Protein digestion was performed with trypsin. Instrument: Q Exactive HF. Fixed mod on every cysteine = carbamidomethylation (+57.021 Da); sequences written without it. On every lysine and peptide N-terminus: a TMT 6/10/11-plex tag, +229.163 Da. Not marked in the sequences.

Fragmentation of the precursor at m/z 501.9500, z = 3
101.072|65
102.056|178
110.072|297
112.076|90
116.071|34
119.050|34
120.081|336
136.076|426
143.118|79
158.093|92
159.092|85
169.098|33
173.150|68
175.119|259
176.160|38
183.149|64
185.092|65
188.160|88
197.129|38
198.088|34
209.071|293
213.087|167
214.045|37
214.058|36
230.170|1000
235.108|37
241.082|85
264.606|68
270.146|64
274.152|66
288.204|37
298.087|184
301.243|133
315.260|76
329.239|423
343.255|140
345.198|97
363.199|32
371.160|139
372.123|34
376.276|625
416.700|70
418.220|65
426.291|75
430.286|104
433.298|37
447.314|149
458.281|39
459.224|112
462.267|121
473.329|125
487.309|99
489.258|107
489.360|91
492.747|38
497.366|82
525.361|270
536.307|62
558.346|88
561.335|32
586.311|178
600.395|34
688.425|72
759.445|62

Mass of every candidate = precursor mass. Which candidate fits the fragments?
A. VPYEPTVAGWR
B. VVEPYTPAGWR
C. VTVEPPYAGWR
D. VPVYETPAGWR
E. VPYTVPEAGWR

The peptide is VPVYETPAGWR (D).

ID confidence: strong
Peaks accounted for:
102.056	E immonium
136.076	Y immonium
158.093	y1-NH3
159.092	W immonium
175.119	y1
230.170	tag ion
270.146	internal-TPA
301.243	a1
329.239	b1
418.220	y3
426.291	b2
489.258	y4
497.366	a3
525.361	b3
586.311	y5
688.425	b4